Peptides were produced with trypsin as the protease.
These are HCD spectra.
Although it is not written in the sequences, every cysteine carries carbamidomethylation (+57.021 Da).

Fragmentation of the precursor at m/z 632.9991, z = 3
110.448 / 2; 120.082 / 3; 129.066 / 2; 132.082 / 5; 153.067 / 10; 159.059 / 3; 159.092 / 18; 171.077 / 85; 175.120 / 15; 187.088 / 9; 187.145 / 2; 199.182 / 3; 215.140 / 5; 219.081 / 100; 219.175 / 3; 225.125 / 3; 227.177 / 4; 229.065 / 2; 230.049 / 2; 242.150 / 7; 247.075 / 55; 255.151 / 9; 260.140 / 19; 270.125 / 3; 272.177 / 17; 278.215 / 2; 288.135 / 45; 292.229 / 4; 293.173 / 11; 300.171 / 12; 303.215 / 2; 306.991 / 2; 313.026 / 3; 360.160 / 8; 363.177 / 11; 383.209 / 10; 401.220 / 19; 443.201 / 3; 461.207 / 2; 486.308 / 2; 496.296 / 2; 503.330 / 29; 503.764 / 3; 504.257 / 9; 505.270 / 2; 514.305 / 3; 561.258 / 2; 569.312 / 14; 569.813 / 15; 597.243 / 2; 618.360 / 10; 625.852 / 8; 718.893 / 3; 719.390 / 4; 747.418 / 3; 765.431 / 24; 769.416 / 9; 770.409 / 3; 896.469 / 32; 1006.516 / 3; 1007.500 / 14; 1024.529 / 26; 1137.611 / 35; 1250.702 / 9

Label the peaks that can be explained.
| m/z | ion |
|---|---|
| 175.120 | y1 |
| 303.215 | y2 |
| 503.330 | y4 |
| 618.360 | y5 |
| 765.431 | y6 |
| 896.469 | y7 |
| 1024.529 | y8 |
| 1137.611 | y9 |
| 569.312 | y9++ |
| 1250.702 | y10 |
| 625.852 | y10++ |
| 718.893 | y11++ |
| 769.416 | y12++ |
| 247.075 | b2 |
| 360.160 | b3 |
| 461.207 | b4 |
| 486.308 | y4-NH3 |
| 747.418 | y6-H2O |
| 1006.516 | y8-H2O |
| 1007.500 | y8-NH3 |
| 503.764 | y8-H2O++ |
| 504.257 | y8-NH3++ |
| 229.065 | b2-H2O |
| 443.201 | b4-H2O |
| 219.081 | a2 |
| 187.145 | internal IT-CO |
| 199.182 | internal IL-CO |
| 215.140 | internal IT |
| 227.177 | internal IL |
| 242.150 | internal LQ |
| 260.140 | internal TW-CO |
| 270.125 | internal TW-H2O |
| 272.177 | internal WI-CO |
| 288.135 | internal TW |
| 300.171 | internal WI |
| 383.209 | internal ITW-H2O |
| 401.220 | internal ITW |
| 514.305 | internal ITWI |
| 120.082 | immonium F |
| 159.092 | immonium W |
| 569.813 | y9++ isotope |
| 719.390 | y11++ isotope |

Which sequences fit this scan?
DMITWILQMFDTVKR
Assignment confidence: 99%

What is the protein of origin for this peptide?
E3 ubiquitin-protein ligase UBR1 (UBR1, Q8IWV7), residues 973 to 987.

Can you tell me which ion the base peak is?
m/z: 219.081 | Ion: a2 | Description: the first 2 residues (DM), charge 1+, minus CO